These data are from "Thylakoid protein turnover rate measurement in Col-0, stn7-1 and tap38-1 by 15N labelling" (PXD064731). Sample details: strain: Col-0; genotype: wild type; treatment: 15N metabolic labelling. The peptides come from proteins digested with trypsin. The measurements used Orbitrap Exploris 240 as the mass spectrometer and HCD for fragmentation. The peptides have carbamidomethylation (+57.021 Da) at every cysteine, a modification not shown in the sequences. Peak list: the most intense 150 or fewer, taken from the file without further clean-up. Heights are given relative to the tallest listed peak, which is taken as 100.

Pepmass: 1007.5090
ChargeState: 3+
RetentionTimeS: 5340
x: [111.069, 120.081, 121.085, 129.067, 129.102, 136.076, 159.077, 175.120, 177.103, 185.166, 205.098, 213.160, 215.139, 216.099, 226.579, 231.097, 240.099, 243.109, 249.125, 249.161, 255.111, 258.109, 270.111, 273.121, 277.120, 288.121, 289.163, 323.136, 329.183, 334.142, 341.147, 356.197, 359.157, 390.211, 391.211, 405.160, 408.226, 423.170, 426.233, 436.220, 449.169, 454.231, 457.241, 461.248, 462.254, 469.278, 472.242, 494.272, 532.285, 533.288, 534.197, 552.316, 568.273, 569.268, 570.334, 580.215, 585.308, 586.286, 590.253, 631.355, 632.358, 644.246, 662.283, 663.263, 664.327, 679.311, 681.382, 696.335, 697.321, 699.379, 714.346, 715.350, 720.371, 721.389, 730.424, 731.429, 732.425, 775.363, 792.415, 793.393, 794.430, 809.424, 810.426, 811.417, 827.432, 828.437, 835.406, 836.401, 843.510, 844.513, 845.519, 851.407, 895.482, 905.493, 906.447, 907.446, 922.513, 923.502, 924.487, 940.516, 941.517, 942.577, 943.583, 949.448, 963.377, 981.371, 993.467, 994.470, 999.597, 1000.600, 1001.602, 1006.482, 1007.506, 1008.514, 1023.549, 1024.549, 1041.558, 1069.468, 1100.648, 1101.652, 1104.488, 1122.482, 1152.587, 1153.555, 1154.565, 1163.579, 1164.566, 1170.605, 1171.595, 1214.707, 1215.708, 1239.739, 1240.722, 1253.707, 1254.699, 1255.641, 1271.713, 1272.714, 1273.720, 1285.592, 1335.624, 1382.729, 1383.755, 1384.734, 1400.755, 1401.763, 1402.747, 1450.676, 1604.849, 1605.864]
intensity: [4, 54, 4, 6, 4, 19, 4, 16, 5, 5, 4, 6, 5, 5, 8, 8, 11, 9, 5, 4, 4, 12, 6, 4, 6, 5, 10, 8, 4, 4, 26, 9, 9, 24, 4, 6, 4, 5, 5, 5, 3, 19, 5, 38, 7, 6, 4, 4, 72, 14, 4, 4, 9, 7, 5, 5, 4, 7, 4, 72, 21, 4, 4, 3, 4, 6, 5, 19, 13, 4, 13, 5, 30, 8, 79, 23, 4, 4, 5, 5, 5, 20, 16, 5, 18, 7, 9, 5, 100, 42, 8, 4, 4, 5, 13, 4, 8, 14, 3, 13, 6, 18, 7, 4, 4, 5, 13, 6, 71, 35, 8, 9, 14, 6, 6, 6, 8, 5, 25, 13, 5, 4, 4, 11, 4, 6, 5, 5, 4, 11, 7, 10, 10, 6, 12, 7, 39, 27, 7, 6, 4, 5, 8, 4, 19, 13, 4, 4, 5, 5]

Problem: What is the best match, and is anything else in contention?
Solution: EQTLNQLLTEMDGFEGNTGVIVVAATNR (high)

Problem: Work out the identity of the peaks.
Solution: 120.081 [Imm-F] | 121.085 [Imm-F 13C] | 159.077 [int TG] | 175.120 [y1] | 177.103 [int GF-CO] | 185.166 [int VI-CO] | 205.098 [int GF] | 213.160 [int VI] | 215.139 [int TL] | 216.099 [int NT] | 231.097 [int TE] | 240.099 [b2-H2O] | 243.109 [int NQ] | 249.125 [int FE-CO] | 255.111 [int GNT-H2O] | 258.109 [b2] | 273.121 [int GNT] | 277.120 [int FE] | 289.163 [y2] | 329.183 [int TLN] | 334.142 [int GFE] | 341.147 [b3-H2O] | 356.197 [int LNQ] | 359.157 [b3] | 390.211 [y3] | 391.211 [y3 13C] | 449.169 [int DGFE] | 454.231 [b4-H2O] | 457.241 [int QTLN] | 461.248 [y4] | 462.254 [y4 13C] | 469.278 [int LNQL] | 472.242 [b4] | 532.285 [y5] | 533.288 [y5 13C] | 568.273 [b5-H2O] | 586.286 [b5] | 631.355 [y6] | 632.358 [y6 13C] | 696.335 [b6-H2O] | 697.321 [b6-NH3] | 714.346 [b6] | 715.350 [b6 13C] | 730.424 [y7] | 731.429 [y7 13C] | 809.424 [b7-H2O] | 810.426 [b7-H2O 13C] | 827.432 [b7] | 828.437 [b7 13C] | 843.510 [y8] | 844.513 [y8 13C] | 845.519 [y8 13C2] | 940.516 [b8] | 941.517 [b8 13C] | 942.577 [y9] | 943.583 [y9 13C] | 999.597 [y10] | 1000.600 [y10 13C] | 1001.602 [y10 13C2] | 1007.506 [precursor^3+] | 1023.549 [b9-H2O] | 1024.549 [b9-H2O 13C] | 1041.558 [b9] | 1100.648 [y11] | 1101.652 [y11 13C] | 1152.587 [b10-H2O] | 1170.605 [b10] | 1253.707 [y13-H2O] | 1271.713 [y13] | 1272.714 [y13 13C] | 1273.720 [y13 13C2] | 1400.755 [y14] | 1401.763 [y14 13C] | 1604.849 [y16] | 1605.864 [y16 13C]